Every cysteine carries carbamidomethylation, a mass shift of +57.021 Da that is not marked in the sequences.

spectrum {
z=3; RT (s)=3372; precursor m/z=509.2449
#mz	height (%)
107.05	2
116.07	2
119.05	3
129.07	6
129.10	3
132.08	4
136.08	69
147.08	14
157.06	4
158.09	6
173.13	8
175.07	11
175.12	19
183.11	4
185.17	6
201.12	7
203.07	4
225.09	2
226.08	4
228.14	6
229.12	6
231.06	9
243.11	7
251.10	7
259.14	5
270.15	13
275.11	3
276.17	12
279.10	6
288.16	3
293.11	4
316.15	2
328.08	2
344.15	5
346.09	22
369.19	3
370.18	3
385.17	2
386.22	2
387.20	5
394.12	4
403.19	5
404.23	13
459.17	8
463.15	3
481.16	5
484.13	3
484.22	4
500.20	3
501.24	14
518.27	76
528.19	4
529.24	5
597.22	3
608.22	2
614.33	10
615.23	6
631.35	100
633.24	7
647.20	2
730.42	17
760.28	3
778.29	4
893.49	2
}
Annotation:
ion	m/z
y1 +R	175.12
y2 +T	276.17
y3 +Q	404.23
y4 +N	518.27
y5 +L	631.35
y6 +V	730.42
y7 +Y	893.49
b2 +SS	175.07
b3 +I	288.16
b4 +D	403.19
b6 +DD	633.24
y1-NH3	158.09
y2-NH3	259.14
y3-H2O	386.22
y3-NH3	387.20
y4-NH3	501.24
y5-NH3	614.33
b2-H2O	157.06
b3-H2O	270.15
b4-H2O	385.17
b5-H2O	500.20
b6-H2O	615.23
b7-H2O	778.29
a2	147.08
internal SI-CO	173.13
internal SI-H2O	183.11
internal SI	201.12
internal DD-CO	203.07
internal LN	228.14
internal ID	229.12
internal DD	231.06
internal NQ	243.11
internal DY-CO	251.10
internal DY	279.10
internal SID	316.15
internal IDD	344.15
internal DDD	346.09
internal DDY	394.12
internal IDDD	459.17
imm. Y	136.08
Leading candidate: SSIDDDYVLNQTR
Confidence: 0.99
Calculated monoisotopic mass: 1524.7056 Da
Mass error: +4.7 ppm
Matched intensity: 87%
Backbone bonds with an ion: 10 of 12
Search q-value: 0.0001
Order taken from the database: none

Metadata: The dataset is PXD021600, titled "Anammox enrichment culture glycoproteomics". The study's record names Candidatus Kuenenia stuttgartensis and Candidatus Brocadia sapporoensis. Experimental condition: material: enrichment culture biomass. Enzyme: trypsin. Peptides were fragmented with HCD and the spectra were recorded on Q Exactive.